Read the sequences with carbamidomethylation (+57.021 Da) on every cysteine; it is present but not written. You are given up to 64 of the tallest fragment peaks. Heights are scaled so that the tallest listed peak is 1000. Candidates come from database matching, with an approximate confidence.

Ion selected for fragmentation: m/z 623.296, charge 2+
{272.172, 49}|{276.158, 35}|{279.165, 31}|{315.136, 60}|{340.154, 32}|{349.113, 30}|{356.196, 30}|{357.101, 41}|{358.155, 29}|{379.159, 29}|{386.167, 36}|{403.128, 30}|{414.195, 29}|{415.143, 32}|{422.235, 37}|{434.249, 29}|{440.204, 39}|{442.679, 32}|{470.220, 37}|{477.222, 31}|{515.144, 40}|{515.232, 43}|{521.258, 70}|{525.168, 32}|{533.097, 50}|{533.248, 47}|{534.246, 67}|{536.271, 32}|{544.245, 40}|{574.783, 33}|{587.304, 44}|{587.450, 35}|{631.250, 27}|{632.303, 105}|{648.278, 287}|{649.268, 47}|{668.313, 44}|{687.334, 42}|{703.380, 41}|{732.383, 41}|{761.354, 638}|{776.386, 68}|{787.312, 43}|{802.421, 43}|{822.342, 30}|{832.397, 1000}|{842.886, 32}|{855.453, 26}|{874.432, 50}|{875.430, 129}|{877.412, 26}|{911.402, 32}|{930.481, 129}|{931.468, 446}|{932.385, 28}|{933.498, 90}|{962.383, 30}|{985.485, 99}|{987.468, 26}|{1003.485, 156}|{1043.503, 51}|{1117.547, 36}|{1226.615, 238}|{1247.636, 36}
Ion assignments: 272.172 -> y2 +PR; 533.248 -> y4 +CT; 648.278 -> y5 +D; 761.354 -> y6 +L; 832.397 -> y7 +A; 931.468 -> y8 +V; 315.136 -> b3 +GEQ; 414.195 -> b4 +V; 356.196 -> y3-NH3; 515.232 -> y4-H2O; 631.250 -> y5-NH3; 521.258 -> y9-H2O++
Matches:
- GEQVALDCTPR (0.99)
Modified residues: only the fixed ones; Theoretical neutral mass: 1244.5819 Da; Cleavages seen: 6 of 10; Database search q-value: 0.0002; Protein: Basal cell adhesion molecule (Bcam, Q9R069); Species: Mus musculus; Measured neutral mass: 1244.577 Da

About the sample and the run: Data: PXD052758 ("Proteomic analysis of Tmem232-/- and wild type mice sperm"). Organism(s): Mus musculus. Conditions of this sample: material: sperm from caudal epididymis; time: 8 weeks old; multiplexed genotypes: Tmem232 knockout and wild type. Digestion of the proteins employed trypsin. Measurements were performed with timsTOF Pro as the instrument. The software merged each recognised isotope cluster into one peak at charge 1.